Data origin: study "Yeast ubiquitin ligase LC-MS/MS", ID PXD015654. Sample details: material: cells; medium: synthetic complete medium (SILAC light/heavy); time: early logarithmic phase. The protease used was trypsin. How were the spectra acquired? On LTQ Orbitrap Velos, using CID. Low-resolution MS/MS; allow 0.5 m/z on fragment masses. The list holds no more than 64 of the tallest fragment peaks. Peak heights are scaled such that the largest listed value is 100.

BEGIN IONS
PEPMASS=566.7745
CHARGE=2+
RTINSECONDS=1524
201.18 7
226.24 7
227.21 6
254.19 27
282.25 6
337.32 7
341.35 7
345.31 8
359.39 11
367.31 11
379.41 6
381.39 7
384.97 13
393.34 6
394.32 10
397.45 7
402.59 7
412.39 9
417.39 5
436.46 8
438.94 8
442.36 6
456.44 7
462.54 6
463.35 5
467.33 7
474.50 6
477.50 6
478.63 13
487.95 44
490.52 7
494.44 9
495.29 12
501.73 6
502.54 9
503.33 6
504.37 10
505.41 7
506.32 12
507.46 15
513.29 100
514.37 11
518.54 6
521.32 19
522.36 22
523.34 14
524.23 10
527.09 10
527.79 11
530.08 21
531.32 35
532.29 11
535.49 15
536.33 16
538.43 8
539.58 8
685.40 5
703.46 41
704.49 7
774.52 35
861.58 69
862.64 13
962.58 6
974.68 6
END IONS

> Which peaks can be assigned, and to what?
y2 at 282.25 | y5 at 703.46 | y6 at 774.52 | y7 at 861.58 | y8 at 974.68 | y8 2+ at 487.95 | y9 2+ at 538.43 | b4 at 359.39 | y5-H2O at 685.40 | b3-H2O at 254.19 | b4-H2O at 341.35 | b5-H2O at 412.39 | b9-H2O at 962.58 | y5 iso1 at 704.49 | y7 iso1 at 862.64

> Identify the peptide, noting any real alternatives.
GTISAEEYEK(+6)
Estimated confidence: 99%

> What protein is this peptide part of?
5-methyltetrahydropteroyltriglutamate--homocysteine methyltransferase (MET6, P05694), residues 463 to 472.

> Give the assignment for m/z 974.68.
The identity of the m/z 974.68 peak is y8: the last 8 residues (ISAEEYEK), charge 1+.

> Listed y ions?
y2, y5, y6, y7, y8 and y9.